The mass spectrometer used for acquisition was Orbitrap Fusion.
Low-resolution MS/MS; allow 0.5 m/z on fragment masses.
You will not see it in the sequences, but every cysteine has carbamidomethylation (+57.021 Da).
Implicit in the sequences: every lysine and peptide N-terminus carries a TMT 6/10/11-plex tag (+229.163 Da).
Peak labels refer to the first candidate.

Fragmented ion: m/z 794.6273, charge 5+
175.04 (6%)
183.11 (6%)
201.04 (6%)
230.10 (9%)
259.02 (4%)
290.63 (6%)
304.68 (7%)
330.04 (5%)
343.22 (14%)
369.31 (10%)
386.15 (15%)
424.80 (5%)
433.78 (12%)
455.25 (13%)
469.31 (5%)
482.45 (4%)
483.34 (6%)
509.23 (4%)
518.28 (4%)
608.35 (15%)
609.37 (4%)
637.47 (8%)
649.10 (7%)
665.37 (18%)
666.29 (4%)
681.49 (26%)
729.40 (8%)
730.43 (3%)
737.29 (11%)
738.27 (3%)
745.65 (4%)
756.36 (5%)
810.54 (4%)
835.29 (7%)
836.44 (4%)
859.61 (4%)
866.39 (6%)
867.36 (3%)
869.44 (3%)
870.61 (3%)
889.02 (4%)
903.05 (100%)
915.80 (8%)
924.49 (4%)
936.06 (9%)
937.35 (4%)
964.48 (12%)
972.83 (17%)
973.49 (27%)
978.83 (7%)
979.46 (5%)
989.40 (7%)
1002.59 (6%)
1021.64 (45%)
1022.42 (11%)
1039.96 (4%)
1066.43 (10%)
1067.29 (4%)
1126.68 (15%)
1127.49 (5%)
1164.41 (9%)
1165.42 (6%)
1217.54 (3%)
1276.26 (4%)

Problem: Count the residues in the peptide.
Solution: Number of residues: 29.

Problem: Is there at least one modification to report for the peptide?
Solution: Yes; phosphorylation on S3.

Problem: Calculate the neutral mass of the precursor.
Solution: 3968.100 Da, which is the difference m/z − 1.00728 multiplied by 5.

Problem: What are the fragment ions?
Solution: y(1) +R 175.04, y(6) 729.40, y(8) +ED 973.49, y(10) +ED 1217.54, y(13)²⁺ +SKD 889.02, y(14)²⁺ +A 924.49, y(16)²⁺ +PP 1021.64, y(16)³⁺ 681.49, y(18)²⁺ +PL 1126.68, y(20)³⁺ +PK 903.05, y(21)³⁺ +V 936.06, b(1) +L 343.22, b(5) 835.29, b(8) +EAE 1164.41, b(3)-H3PO4 509.23, b(4)-H3PO4 608.35, b(5)-H3PO4 737.29, b(5)-H3PO4²⁺ 369.31, b(6)-H3PO4 866.39, b(6)-H3PO4²⁺ 433.78, b(8)-H3PO4 1066.43, b(11)-H3PO4²⁺ 810.54, y(15)²⁺ or y(22)-H2O³⁺ 972.83, y(6) M+1 730.43, b(5)-H3PO4 M+1 738.27, b(5) M+1 836.44, b(6)-H3PO4 M+1 867.36, b(8)-H3PO4 M+1 1067.29, b(8) M+1 1165.42

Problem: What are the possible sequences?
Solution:
- LPS(ph)VEEAEVPKPLPPASKDEDEDIQSILR (0.99)

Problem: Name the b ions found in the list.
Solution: b1, b5 and b8.

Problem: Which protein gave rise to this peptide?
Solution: Ladinin-1 (LAD1, O00515), residues 62 to 90.

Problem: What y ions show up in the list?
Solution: y1, y6, y8, y10, y13, y14, y16, y18, y20 and y21.